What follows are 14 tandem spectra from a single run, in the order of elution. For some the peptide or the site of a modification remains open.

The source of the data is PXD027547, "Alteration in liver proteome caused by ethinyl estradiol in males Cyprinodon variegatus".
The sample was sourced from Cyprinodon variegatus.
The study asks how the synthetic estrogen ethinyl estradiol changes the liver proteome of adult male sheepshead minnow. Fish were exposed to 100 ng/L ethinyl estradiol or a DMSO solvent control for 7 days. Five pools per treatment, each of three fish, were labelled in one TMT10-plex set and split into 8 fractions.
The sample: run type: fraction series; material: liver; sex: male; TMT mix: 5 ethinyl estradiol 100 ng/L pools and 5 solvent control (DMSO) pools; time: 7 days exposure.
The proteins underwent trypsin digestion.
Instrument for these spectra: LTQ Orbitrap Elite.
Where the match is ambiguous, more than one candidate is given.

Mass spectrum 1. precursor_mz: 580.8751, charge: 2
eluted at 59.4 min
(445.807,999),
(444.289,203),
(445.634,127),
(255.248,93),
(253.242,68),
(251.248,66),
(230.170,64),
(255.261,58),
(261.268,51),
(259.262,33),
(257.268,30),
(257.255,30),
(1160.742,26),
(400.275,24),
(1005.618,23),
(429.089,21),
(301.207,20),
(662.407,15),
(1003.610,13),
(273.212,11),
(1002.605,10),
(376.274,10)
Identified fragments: 230.17 is intact tag, 1160.74 is parent, 400.28 is b2, 301.21 is b1, 662.41 is y4, 273.21 is a1, 376.27 is y1
Best match: (tmt)-AVVGQTK(tmt)
How sure: moderate
Competing matches: none

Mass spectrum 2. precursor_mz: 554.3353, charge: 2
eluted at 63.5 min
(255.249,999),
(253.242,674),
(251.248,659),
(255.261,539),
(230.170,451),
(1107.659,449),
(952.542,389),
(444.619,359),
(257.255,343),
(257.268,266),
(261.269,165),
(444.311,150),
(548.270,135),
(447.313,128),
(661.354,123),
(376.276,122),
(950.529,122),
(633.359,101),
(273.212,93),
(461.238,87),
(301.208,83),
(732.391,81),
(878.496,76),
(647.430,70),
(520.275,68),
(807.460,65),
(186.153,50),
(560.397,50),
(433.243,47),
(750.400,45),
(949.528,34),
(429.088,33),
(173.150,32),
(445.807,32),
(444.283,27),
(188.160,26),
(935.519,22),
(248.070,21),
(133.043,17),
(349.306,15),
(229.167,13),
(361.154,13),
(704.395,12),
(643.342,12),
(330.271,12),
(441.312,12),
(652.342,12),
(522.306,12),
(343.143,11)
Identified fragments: none made
Best match: none found

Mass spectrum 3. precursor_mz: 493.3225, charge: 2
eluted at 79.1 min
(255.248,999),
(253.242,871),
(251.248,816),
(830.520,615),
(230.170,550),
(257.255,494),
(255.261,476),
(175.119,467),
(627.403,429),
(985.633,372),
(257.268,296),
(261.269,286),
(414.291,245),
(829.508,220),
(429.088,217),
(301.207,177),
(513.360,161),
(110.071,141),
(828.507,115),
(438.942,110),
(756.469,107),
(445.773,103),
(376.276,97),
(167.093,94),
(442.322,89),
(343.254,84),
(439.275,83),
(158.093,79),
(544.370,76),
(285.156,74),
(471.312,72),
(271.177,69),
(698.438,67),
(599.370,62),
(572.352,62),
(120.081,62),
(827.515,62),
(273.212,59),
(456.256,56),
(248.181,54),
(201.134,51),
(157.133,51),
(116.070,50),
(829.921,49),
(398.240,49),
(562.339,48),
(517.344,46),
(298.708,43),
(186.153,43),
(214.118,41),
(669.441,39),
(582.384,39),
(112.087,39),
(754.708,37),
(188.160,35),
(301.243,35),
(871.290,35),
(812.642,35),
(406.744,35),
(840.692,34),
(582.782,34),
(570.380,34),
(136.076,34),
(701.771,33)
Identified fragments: 230.17 is intact tag, 175.12 is y1, 627.40 is b4, 985.63 is parent, 414.29 is b2, 301.21 is b1, 513.36 is b3, 158.09 is y1-NH3, 271.18 is y2-NH3, 698.44 is b5, 572.35 is y5, 273.21 is a1, 456.26 is y4-NH3, 112.09 is imm. R-NH3
Best match: (tmt)-AIVNAIR
How sure: moderate
Competing matches: none

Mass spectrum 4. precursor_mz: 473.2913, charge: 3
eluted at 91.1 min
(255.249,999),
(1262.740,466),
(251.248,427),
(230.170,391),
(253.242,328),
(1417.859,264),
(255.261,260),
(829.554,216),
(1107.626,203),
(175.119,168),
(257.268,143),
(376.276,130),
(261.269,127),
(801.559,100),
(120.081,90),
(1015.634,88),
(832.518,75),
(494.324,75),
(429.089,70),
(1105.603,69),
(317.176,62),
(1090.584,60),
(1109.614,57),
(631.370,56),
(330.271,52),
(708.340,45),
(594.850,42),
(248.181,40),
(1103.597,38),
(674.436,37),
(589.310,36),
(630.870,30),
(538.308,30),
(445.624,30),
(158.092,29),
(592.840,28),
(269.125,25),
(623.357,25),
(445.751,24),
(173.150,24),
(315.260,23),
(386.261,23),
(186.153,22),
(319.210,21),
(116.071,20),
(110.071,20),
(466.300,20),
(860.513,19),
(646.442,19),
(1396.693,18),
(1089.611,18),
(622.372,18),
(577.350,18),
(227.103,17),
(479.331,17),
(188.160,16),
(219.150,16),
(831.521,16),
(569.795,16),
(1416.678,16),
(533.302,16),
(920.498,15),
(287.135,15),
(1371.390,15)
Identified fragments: 230.17 is intact tag, 1417.86 is parent, 829.55 is b3, 175.12 is y1, 801.56 is a3, 1015.63 is b4, 589.31 is y4, 538.31 is y6 2+, 158.09 is y1-NH3, 315.26 is a1, 622.37 is b6 2+, 287.14 is y2-NH3
Best match: (tmt)-LK(tmt)EWVER
How sure: low
Competing matches: none

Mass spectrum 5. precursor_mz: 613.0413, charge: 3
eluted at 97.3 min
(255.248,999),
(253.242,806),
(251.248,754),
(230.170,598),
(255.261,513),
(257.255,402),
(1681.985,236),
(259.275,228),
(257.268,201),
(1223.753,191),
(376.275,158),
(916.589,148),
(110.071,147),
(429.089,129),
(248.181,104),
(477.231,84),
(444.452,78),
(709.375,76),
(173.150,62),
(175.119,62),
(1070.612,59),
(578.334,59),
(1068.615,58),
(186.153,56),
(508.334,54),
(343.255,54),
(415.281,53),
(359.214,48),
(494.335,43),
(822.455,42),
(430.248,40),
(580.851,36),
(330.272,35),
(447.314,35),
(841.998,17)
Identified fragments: 230.17 is intact tag, 376.28 is y1, 916.59 is b4, 709.38 is y4, 578.33 is y3, 508.33 is b5 2+, 343.26 is b1, 415.28 is b3 2+, 822.46 is y5
Best match: (tmt)-LK(tmt)ESVIMSDK(tmt)
How sure: high
Competing matches: none
Taxon: Cyprinodon variegatus

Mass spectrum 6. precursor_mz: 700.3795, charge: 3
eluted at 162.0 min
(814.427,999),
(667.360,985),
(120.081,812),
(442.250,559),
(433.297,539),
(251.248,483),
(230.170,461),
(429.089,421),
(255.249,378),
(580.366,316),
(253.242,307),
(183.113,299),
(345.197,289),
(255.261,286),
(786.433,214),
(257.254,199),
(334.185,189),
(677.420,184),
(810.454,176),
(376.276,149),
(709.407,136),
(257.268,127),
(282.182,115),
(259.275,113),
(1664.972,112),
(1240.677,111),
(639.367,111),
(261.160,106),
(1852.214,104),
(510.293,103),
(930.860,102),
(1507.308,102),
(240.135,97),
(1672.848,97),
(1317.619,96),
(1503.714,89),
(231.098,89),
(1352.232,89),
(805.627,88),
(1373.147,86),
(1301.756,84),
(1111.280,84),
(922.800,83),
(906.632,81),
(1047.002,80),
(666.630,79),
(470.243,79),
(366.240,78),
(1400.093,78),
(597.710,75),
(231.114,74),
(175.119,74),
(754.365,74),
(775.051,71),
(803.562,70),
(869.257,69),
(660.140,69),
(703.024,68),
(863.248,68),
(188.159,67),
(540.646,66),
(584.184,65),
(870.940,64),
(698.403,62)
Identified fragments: 814.43 is b5, 667.36 is b4, 120.08 is imm. F, 442.25 is b2, 433.30 is y2, 230.17 is intact tag, 580.37 is y3, 345.20 is b1, 786.43 is a5, 810.45 is y5, 376.28 is y1, 709.41 is y4, 639.37 is a4, 261.16 is int(FI), 231.10 is int(TE), 470.24 is int(PPQF)
Best match: (tmt)-DPPQFIGSAFTEFGK(tmt)
How sure: very high
Competing matches: none

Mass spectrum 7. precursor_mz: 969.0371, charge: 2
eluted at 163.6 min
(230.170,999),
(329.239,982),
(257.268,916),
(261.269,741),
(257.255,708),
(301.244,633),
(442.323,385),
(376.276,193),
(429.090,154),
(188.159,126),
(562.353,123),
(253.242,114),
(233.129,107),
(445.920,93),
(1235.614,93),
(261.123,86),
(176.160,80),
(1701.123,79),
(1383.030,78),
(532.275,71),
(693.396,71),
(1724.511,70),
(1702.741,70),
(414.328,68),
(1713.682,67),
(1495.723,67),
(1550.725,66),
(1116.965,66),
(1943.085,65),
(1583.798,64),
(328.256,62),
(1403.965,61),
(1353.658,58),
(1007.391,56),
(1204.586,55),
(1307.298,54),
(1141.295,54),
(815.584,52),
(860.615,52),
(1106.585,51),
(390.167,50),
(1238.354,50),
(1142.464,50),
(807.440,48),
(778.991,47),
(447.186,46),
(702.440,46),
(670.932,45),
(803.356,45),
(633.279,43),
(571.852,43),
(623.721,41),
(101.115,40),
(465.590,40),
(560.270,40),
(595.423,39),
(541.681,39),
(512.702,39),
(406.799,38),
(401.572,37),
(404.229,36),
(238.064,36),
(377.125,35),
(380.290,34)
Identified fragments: 230.17 is intact tag, 329.24 is b1, 301.24 is a1, 442.32 is b2, 376.28 is y1, 562.35 is y2, 693.40 is y3, 414.33 is a2, 1106.59 is y7, 390.17 is int(PYE), 807.44 is y4, 447.19 is int(PYEG), 702.44 is b4, 560.27 is int(PYEGL)
Best match: (tmt)-VIPYEGLENMWK(tmt)
How sure: high
Competing matches: none

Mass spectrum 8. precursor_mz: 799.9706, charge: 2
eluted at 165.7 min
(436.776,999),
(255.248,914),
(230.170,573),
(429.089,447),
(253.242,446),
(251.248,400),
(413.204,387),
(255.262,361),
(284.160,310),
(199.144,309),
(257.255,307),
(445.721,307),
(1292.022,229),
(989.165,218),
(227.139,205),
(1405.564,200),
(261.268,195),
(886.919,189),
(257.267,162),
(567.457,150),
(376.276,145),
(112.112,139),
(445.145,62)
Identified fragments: none made
Best match: no peptide assigned

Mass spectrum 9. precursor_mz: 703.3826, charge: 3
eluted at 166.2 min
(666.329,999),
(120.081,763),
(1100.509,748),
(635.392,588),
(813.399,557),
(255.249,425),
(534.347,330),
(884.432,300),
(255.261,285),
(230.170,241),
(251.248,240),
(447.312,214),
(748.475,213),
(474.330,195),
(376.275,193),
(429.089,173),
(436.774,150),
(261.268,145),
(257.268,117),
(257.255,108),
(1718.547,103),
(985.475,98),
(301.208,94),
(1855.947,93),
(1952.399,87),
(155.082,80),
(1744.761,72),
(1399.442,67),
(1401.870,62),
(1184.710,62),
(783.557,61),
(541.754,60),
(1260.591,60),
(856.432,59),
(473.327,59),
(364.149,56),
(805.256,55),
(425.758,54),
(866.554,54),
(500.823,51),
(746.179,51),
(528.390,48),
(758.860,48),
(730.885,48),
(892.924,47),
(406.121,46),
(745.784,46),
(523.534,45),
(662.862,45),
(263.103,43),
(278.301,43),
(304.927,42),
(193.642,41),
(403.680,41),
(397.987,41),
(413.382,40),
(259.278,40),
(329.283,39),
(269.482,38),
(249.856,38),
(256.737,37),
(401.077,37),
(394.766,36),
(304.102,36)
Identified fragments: none made
Best match: unassigned

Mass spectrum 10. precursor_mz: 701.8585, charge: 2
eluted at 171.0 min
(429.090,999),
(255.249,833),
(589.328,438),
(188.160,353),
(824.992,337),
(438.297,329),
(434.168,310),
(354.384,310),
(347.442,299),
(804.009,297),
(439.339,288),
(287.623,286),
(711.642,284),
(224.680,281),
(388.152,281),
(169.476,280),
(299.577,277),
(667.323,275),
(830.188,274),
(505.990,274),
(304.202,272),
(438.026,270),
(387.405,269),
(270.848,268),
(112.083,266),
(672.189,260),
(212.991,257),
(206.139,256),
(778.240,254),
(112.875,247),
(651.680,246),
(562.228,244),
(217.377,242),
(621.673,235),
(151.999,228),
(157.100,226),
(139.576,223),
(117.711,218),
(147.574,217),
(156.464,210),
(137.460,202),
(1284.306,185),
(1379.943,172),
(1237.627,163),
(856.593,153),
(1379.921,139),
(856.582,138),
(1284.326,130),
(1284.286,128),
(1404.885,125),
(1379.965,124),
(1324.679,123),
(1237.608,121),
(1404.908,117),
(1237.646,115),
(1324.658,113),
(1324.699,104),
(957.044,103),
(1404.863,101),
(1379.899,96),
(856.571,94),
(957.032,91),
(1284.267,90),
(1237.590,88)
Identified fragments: none made
Best match: unknown

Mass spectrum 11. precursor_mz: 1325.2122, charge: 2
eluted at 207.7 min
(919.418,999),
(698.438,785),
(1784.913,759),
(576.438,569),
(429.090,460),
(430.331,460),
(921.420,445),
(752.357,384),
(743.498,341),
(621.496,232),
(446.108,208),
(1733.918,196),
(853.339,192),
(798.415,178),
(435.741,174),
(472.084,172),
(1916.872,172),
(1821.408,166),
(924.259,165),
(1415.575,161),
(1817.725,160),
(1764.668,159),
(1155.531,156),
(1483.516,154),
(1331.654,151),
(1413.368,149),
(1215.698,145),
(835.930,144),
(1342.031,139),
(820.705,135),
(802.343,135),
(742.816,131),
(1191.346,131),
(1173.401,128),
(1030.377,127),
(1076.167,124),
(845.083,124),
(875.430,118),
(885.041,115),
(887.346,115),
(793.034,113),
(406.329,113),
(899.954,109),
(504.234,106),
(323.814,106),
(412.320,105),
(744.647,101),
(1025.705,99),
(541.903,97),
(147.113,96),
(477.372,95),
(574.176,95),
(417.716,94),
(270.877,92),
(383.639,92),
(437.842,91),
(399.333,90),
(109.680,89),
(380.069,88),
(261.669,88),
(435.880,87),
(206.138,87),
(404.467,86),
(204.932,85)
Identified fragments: none made
Best match: unidentified

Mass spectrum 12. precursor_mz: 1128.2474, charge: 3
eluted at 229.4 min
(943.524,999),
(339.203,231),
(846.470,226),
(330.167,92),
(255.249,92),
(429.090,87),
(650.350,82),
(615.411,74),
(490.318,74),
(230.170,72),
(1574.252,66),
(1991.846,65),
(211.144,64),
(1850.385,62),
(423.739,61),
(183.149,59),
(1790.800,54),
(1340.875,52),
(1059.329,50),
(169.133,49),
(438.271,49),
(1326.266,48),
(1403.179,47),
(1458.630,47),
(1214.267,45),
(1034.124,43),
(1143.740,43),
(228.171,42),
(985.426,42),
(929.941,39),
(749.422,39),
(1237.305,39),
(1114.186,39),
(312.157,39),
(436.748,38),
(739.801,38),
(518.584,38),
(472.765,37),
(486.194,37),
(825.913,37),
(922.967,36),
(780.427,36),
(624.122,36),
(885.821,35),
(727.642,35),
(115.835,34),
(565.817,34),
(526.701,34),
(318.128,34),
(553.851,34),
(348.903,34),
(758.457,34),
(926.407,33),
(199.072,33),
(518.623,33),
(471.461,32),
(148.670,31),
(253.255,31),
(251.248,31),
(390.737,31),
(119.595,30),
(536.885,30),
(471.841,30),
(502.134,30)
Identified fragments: 943.52 is y6, 339.20 is int(PLQ), 846.47 is y5, 330.17 is b3, 650.35 is y3, 490.32 is y2, 230.17 is intact tag, 423.74 is y5 2+, 438.27 is int(PLQV), 749.42 is y4, 312.16 is b3-H2O, 486.19 is int(ENQN), 199.07 is b2-H2O
Best match: (ac)-SSLPLQVNVENWITENQNAFLPPVC(cam)NK(tmt)
How sure: low
Competing matches: none

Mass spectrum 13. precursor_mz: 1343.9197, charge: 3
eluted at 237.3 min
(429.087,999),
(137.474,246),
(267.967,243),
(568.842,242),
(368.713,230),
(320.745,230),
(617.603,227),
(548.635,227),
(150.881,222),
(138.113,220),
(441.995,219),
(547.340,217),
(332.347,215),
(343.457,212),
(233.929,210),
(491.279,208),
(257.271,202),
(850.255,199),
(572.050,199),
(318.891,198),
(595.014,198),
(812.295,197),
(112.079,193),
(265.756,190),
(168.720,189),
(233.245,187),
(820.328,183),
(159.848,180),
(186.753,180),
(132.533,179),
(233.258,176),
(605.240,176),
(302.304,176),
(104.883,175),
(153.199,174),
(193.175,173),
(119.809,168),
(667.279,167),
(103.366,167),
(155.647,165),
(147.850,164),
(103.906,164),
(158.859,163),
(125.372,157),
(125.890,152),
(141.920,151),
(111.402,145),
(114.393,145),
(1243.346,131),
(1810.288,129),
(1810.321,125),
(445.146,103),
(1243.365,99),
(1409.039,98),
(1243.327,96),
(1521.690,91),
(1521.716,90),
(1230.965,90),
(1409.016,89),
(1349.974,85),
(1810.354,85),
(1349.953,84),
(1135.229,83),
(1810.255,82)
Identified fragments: none made
Best match: unassigned

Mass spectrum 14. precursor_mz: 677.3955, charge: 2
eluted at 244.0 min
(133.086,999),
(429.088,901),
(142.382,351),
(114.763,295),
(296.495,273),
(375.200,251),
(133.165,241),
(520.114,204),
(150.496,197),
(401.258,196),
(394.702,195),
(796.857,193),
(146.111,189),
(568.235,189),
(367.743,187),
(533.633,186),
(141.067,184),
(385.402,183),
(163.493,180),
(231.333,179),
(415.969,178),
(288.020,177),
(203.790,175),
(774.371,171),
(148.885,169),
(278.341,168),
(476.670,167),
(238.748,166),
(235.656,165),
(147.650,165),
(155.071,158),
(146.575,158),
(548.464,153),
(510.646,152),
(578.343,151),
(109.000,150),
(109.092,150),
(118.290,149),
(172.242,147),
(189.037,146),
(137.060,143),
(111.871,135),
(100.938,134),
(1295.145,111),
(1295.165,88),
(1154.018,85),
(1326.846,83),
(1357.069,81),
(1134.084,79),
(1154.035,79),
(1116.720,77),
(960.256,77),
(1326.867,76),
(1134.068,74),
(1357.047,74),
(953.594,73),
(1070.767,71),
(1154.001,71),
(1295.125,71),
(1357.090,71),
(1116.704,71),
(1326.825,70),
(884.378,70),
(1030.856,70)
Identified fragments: none made
Best match: unidentified